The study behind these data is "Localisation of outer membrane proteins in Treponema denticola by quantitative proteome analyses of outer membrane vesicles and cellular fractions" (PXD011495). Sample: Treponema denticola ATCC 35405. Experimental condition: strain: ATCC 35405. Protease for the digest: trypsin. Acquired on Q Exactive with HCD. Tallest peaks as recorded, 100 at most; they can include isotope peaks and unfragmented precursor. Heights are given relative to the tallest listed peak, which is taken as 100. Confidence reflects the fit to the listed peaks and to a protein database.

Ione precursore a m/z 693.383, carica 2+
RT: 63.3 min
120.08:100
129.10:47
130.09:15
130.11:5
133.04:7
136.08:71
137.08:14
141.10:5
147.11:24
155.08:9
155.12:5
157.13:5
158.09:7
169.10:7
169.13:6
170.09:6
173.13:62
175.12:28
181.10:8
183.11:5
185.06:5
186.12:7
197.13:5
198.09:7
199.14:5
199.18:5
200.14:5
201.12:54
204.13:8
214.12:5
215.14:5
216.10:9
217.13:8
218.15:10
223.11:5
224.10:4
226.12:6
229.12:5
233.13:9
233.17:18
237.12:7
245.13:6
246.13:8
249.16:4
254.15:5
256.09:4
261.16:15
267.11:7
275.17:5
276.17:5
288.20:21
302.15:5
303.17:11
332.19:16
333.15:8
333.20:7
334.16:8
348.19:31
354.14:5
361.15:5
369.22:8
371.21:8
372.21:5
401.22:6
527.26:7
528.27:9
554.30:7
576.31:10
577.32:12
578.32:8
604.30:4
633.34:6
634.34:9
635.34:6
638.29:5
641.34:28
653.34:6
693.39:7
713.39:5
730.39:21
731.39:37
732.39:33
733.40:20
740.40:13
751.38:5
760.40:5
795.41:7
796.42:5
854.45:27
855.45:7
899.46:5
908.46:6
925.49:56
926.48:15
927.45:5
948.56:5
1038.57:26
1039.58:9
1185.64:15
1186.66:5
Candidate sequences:
1. SLFLANVSHEIR | 99%
PTMs: none
Monoisotopic mass: 1384.7463 Da
Backbone bonds with an ion: 9 of 11
Source protein: histidine kinase (TDE_2502, Q73JV9)
Measured neutral mass: 1384.751 Da
Order not shown by the fragments: S1-L2, H9-E10
Assignments:
imm. F: 120.08
y1-17: 158.09
a2: 173.13
y1: 175.12
b2-18: 183.11
int. NV-28: 186.12
b2: 201.12
int. NV: 214.12
int. LF-28: 233.17
int. LF: 261.16
int. HE: 267.11
y2: 288.20
b3: 348.19
int. SHE: 354.14
y4: 554.30
y5: 641.34
y6: 740.40
y7: 854.45
y7+i: 855.45
y8-17: 908.46
y8: 925.49
y8+i: 926.48
y9: 1038.57
y9+i: 1039.58
y10: 1185.64